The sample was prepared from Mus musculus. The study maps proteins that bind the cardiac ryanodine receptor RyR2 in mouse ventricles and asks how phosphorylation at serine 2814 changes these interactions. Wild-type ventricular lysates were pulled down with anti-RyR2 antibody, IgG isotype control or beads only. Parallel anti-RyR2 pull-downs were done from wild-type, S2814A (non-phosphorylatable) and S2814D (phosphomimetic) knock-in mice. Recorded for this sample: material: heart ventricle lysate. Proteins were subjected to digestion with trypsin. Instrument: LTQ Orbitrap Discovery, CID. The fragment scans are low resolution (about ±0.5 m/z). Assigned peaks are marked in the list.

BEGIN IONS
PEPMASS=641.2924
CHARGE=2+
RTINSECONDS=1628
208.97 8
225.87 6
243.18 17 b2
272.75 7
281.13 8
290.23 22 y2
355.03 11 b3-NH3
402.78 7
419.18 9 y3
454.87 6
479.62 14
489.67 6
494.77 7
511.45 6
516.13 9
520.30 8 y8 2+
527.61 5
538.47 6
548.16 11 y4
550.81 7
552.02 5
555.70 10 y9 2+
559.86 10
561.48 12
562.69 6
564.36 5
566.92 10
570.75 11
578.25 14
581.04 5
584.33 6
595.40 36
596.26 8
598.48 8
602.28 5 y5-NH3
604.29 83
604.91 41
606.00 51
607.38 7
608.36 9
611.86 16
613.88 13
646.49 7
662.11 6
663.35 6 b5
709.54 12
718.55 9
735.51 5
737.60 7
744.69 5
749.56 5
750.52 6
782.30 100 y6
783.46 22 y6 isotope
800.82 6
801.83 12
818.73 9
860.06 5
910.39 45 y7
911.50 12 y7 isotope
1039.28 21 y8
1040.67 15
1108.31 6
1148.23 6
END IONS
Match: [+57.0215]-NAEKYAEEDR (prob. 45%) or none of these (prob. 55%)